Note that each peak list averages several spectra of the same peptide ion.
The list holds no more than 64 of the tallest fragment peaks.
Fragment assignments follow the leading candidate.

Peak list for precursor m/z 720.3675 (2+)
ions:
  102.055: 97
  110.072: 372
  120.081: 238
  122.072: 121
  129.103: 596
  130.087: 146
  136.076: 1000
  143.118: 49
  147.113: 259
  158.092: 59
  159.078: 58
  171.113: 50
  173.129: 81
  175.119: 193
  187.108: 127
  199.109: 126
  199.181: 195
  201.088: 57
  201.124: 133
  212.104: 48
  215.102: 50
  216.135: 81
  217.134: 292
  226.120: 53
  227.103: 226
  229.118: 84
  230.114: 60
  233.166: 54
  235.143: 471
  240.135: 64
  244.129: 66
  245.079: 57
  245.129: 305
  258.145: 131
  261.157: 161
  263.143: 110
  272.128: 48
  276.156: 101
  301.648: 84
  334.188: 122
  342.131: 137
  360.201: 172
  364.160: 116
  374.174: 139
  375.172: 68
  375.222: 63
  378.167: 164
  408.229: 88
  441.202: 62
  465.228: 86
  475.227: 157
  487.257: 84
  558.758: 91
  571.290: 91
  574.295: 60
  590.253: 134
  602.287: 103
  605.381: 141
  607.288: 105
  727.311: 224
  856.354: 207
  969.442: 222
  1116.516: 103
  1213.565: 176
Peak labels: y1 +R 175.119, y3 +AN 360.201, y4 +D 475.227, y5 +D 590.253, y6 +H 727.311, y6(2+) 364.160, y7 +E 856.354, y8 +L 969.442, y9 +F 1116.516, y9(2+) 558.758, y10 +P 1213.565, y10(2+) 607.288, y1-NH3 158.092, a2 199.181, int PFLE 487.257, imm. E 102.055, imm. H 110.072, imm. F 120.081
Match: LIPFLEHDDANR, firm
Calculated mass: 1438.7205 Da
Intensity explained: 31%
Bonds covered: 9 of 11
Protein's organism: Escherichia coli
Stretches of unproven order: A10-N11

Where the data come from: Origin (species): Escherichia coli. How were the ions fragmented? By HCD.